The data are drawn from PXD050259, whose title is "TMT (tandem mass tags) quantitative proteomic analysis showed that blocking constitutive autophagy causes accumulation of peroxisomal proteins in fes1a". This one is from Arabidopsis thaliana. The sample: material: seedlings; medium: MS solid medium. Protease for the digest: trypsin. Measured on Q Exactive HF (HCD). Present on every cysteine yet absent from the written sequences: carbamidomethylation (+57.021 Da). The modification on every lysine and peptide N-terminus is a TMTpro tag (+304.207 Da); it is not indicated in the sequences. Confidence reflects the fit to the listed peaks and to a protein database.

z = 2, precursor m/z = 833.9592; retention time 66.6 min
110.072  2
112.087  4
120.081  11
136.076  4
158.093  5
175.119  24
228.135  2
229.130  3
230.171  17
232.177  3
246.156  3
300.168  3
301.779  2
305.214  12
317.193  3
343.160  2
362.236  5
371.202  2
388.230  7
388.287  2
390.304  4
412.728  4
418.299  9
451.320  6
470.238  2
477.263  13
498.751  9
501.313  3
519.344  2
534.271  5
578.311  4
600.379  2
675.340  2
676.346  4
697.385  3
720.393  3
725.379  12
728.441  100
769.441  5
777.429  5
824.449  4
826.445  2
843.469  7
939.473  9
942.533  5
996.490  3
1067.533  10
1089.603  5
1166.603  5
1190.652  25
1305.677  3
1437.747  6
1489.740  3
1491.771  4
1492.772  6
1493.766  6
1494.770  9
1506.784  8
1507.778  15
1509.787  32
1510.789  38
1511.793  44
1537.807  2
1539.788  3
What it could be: {"GDTFVDGAVIAAAR": "very strong"}
Modified residues: only the fixed ones | Formula: C67[13C]7H120N18[15N]2O23 | Monoisotopic mass: 1665.9011 Da | Mass error: +1.7 ppm | Cleavages seen: 13 of 13 | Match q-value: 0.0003 | Neutral mass: 1665.904 Da
Annotation:
728.441 → y8
1190.652 → y12
175.119 → y1
477.263 → b2
725.379 → b4
305.214 → whole tag
120.081 → F immonium
1067.533 → b8
939.473 → b6
843.469 → y9
388.230 → y4
1166.603 → b9
362.236 → b1
942.533 → y10
158.093 → y1-NH3
1089.603 → y11
578.311 → b3
112.087 → R-NH3 immonium
824.449 → b5
317.193 → y3
229.130 → y2-NH3
246.156 → y2
996.490 → b7
501.313 → y5
1305.677 → y13
300.168 → y3-NH3
697.385 → a4
826.445 → y9-NH3
371.202 → y4-NH3
228.135 → int GAV
600.379 → y6
343.160 → int VDGA